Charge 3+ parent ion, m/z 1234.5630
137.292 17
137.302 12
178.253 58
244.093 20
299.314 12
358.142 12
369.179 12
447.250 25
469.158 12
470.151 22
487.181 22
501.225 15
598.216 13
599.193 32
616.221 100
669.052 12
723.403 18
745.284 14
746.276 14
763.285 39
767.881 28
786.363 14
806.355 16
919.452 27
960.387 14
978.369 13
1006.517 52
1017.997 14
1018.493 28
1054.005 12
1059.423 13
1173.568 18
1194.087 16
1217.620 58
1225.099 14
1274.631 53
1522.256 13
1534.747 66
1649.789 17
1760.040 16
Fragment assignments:
mz,ion
447.250,y4
723.403,y6
1006.517,y9
1217.620,y11
1274.631,y12
1534.747,y14
767.881,y14++
1017.997,y19++
487.181,b4
616.221,b5
763.285,b6
978.369,b8
470.151,b4-NH3
598.216,b5-H2O
599.193,b5-NH3
745.284,b6-H2O
746.276,b6-NH3
960.387,b8-H2O
1059.423,b9-H2O
244.093,int. EN
1018.493,y19++ isotope
Suggested sequence: (+42.01)-SENNEFQSVTESTTAPTTSNPYGPNPADYLSNVK (probable, 90%)
Mods: acetylation on the N-terminus
Elemental formula: C158H237N41O62
Theoretical neutral mass: 3700.6653 Da
Matched intensity: 67%
Residues whose order the peaks leave open: S1-N4, Q7-S8, V9-A15, P16-N20, P21-Y22, P24-N25, P26-D28, Y29-L30, S31-K34

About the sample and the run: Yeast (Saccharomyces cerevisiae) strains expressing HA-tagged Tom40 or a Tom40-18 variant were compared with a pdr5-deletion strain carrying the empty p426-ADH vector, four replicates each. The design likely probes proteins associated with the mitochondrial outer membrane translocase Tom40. Sample details: organism: Saccharomyces cerevisiae. For digestion, trypsin was used. Precursors were fragmented using HCD.